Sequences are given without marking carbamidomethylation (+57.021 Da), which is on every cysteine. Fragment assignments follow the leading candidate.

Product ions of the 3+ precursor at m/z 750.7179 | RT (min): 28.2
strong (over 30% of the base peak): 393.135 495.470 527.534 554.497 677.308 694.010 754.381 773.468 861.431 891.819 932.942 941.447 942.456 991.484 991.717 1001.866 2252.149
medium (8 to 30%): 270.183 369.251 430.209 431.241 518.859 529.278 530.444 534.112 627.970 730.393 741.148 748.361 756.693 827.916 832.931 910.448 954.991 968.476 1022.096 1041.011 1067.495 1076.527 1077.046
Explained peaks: 270.183 is b3; 369.251 is b4; 430.209 is internal AVVC; 431.241 is y5; 529.278 is b5; 694.010 is y22^3; 832.931 is y18^2; 861.431 is y19^2; 910.448 is b19^2; 932.942 is y20-NH3^2; 941.447 is y20^2
Top hit: VAVVCGYGDVGKGSAQSLAGAGAR
Reliability: possible, 60%
Other contenders: n/a
Measured neutral mass: 2249.132 Da

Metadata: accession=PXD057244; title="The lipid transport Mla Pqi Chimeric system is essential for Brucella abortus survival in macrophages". Source species: Brucella abortus. The study characterises Mpc, a lipid transport complex with homology to the Mla and Pqi systems, in Brucella abortus, looking at its roles in envelope stress tolerance, macrophage survival and outer membrane vesicle lipid composition. This proteomics dataset is a Strep-tag pull-down of MpcA from a strain carrying chromosomal MpcA-StrepTag, used to identify its interaction partners. The sample: material: cell lysate; extract: Strep-tag affinity pull-down of MpcA (MagStrep XT beads). Enzyme: trypsin. Instrument: timsTOF Pro.